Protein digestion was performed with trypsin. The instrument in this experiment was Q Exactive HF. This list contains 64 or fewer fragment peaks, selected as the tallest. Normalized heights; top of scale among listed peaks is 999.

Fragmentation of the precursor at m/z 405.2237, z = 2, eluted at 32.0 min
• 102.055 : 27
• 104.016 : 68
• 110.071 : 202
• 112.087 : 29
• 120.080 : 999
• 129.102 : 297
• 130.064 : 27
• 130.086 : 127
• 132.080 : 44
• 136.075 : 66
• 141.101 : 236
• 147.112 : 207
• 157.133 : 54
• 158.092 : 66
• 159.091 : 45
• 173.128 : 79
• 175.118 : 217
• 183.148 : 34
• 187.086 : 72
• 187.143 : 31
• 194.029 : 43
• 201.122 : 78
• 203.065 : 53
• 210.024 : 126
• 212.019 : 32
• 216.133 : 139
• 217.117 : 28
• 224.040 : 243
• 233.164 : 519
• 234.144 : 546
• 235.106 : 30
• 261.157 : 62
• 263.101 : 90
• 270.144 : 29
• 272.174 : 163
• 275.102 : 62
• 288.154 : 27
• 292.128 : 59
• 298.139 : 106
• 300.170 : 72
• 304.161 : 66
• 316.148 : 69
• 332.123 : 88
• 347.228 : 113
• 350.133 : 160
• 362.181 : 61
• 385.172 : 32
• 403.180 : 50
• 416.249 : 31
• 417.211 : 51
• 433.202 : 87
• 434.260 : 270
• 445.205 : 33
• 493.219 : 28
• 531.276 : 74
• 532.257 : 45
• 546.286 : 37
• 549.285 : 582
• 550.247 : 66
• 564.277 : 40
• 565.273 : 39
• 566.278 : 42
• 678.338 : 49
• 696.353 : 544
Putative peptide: LFDSLSK (very strong)
Modified residues: none
Molecular formula: C37H60N8O12
Precursor error: -0.3 ppm
Assigned peaks: Imm-F 120.080, y1-H2O 129.102, y1-NH3 130.086, y1 147.112, internal-SL-CO 173.128, internal-SL 201.122, internal-DS 203.065, y2-H2O 216.133, y2-NH3 217.117, a2 233.164, y2 234.144, internal-FD-CO 235.106, b2 261.157, internal-FD 263.101, internal-SLS-H2O 270.144, internal-SLS 288.154, internal-DSL-H2O 298.139, internal-DSL 316.148, internal-FDS-H2O 332.123, y3 347.228, internal-FDS 350.133, internal-DSLS 403.180, y4-H2O 416.249, y4 434.260, b4-H2O 445.205, y5-H2O 531.276, y5-NH3 532.257, y5 549.285, y6-H2O 678.338, y6 696.353